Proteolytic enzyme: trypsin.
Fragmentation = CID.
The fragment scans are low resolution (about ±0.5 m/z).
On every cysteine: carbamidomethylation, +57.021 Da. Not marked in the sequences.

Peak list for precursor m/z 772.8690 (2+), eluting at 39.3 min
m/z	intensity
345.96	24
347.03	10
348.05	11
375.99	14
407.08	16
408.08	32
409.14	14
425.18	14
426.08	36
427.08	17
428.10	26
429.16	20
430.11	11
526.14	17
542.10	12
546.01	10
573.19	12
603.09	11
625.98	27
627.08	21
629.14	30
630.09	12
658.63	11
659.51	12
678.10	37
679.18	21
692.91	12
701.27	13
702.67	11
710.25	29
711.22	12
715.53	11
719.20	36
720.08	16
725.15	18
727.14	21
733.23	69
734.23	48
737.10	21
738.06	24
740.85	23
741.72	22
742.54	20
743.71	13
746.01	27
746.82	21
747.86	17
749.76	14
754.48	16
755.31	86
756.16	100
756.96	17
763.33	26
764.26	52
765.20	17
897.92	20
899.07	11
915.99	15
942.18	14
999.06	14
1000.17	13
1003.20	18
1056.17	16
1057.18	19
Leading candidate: (+42.01)-M(+15.99)EGLGGPSESPVAQK
P(correct): 99%
Lower-ranked matches: none close
Modified residues: acetylation on the N-terminus and oxidation on M1
Calculated mass: 1543.7188 Da
Matched intensity: 9%
Bond coverage: 3 of 14
Order taken from the database: M1-G3, L4-G6, P7-E9, S10-K15
Fragment matches: 629.14 -> y6, 375.99 -> b3, 603.09 -> b6, 348.05 -> a3, 764.26 -> p-18^2, 630.09 -> y6+i